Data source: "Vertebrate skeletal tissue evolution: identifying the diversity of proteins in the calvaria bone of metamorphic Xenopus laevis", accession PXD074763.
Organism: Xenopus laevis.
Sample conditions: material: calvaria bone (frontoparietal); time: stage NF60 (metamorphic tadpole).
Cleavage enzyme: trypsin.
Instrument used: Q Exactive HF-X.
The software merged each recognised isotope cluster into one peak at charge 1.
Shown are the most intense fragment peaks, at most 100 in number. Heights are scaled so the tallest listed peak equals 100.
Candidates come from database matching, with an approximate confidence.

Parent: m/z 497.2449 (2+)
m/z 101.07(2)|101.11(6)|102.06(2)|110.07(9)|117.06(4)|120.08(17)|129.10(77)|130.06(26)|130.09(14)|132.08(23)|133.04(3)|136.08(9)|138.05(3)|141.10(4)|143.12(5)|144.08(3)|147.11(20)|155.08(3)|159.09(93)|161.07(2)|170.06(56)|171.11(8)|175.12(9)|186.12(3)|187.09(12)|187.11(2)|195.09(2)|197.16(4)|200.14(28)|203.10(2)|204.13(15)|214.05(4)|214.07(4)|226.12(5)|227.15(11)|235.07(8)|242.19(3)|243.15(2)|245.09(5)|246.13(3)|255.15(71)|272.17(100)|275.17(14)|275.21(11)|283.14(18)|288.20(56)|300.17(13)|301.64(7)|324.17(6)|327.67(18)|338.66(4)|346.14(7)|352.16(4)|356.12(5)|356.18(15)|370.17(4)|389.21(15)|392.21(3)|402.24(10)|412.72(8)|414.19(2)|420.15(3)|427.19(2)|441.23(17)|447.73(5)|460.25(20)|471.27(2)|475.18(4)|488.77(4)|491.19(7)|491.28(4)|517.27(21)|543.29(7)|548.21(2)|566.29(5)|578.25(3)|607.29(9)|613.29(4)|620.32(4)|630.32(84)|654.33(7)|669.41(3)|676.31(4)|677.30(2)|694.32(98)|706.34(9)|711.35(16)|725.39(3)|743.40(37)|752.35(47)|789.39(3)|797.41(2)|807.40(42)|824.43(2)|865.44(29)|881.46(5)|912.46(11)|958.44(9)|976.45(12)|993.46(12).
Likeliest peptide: WLSM[Oxidation]ANAGK [99%]
Chemical formula: C43H68N12O13S | Precursor error: +0.3 ppm | Cleavages seen: 8 of 8 | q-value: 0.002 | Precursor neutral mass: 992.475 Da
Labelled peaks:
147.11 → y1
204.13 → y2
275.17 → y3
389.21 → y4
460.25 → y5
607.29 → y6
694.32 → y7
807.40 → y8
300.17 → b2
129.10 → y1-H2O
130.09 → y1-NH3
186.12 → y2-H2O
187.11 → y2-NH3
543.29 → y6-CH4SO
630.32 → y7-CH4SO
676.31 → y7-H2O
677.30 → y7-NH3
338.66 → y7-H2O++
743.40 → y8-CH4SO
789.39 → y8-H2O
272.17 → a2
420.15 → SM[Oxidation]AN internal
101.11 → imm K
159.09 → imm W